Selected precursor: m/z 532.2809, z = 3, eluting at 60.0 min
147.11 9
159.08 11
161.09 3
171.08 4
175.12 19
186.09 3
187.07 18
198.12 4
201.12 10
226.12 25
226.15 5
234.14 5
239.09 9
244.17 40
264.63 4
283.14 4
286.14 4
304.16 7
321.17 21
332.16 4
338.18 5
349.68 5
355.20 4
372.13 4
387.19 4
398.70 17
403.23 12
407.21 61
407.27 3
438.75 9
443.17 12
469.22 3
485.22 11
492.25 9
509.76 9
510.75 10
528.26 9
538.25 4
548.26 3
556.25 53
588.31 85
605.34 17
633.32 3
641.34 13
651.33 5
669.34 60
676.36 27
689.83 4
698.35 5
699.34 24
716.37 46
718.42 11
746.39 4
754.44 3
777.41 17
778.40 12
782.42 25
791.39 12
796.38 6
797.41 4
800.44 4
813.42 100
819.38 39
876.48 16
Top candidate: ISHM[Oxidation]ALLPQGQVER
Reliability: 0.90
Runners-up: -
Modified residues: oxidation on M4
Calculated mass: 1593.8297 Da
Error: -5.5 ppm
Explained intensity: 66%
Backbone bonds with an ion: 11 of 13
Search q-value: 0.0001
Precursor neutral mass: 1593.821 Da
Residues whose order the peaks leave open: I1-S2, G10-Q11
Annotation: 175.12 y1 | 186.09 internal QG | 198.12 internal PQ-CO | 201.12 b2 | 226.12 internal PQ | 283.14 internal PQG | 286.14 y5-NH3²⁺ | 304.16 y2 | 332.16 internal M[Oxidation]AL | 338.18 b3 | 349.68 y6-H2O²⁺ | 372.13 internal SHM[Oxidation] | 398.70 y7-NH3²⁺ | 403.23 y3 | 407.21 y7²⁺ | 443.17 internal SHM[Oxidation]A | 469.22 internal HM[Oxidation]AL | 485.22 b4 | 492.25 b5-CH4SO | 528.26 a5 | 556.25 b5 | 588.31 y5 | 605.34 b6-CH4SO | 641.34 a6 | 651.33 b6-H2O | 669.34 b6 | 698.35 y6-H2O | 699.34 y6-NH3 | 716.37 y6 | 782.42 b7 | 813.42 y7

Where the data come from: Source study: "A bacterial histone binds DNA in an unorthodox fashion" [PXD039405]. The sample: organism: Bdellovibrio bacteriovorus; material: cells; extract: whole cell extract; method: Q Exactive, HCD, 120 min gradient. The enzyme used for digestion was trypsin. Precursors were fragmented using HCD.